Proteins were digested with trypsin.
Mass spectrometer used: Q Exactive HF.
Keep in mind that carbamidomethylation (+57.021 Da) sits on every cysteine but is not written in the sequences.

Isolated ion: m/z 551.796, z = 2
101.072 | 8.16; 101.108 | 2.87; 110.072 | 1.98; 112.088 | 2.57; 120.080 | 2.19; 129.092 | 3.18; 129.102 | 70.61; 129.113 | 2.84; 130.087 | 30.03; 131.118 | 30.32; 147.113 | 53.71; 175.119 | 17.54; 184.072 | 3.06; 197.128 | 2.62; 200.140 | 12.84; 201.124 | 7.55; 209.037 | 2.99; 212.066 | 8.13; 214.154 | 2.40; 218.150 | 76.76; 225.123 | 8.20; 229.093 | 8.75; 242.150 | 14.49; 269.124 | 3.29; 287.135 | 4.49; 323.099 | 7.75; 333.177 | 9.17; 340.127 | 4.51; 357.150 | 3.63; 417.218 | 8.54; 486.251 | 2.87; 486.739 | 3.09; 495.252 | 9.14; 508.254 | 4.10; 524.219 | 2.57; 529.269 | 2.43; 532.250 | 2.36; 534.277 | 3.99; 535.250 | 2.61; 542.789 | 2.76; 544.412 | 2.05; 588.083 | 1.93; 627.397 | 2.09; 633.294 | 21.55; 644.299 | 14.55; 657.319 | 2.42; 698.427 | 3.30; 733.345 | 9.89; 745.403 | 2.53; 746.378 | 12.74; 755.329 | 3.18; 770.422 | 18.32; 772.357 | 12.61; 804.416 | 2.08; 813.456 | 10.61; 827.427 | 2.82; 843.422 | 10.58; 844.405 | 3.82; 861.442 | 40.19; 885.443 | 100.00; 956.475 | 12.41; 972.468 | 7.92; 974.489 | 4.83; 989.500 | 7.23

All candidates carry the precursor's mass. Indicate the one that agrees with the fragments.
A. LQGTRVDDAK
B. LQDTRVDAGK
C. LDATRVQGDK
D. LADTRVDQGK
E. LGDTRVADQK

LQGTRVDDAK, choice A.

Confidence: 99%
Annotation: {"885.443": "b8+", "218.150": "y2+", "129.102": "y1-H2O+", "147.113": "y1+", "861.442": "y8+", "130.087": "y1-NH3+", "770.422": "b7+", "242.150": "b2+", "200.140": "y2-H2O+", "956.475": "b9+", "843.422": "y8-H2O+", "333.177": "y3+", "495.252": "y9++", "225.123": "b2-NH3+", "101.072": "immonium Q", "972.468": "y9-NH3+", "201.124": "y2-NH3+", "989.500": "y9+", "287.135": "int QGT", "844.405": "y8-NH3+", "269.124": "int QGT-H2O", "486.739": "y9-NH3++", "101.108": "immonium K", "486.251": "y9-H2O++", "129.113": "immonium R", "542.789": "parent-H2O++", "112.088": "immonium R-NH3", "529.269": "y5-H2O+", "214.154": "a2+", "804.416": "y7+"}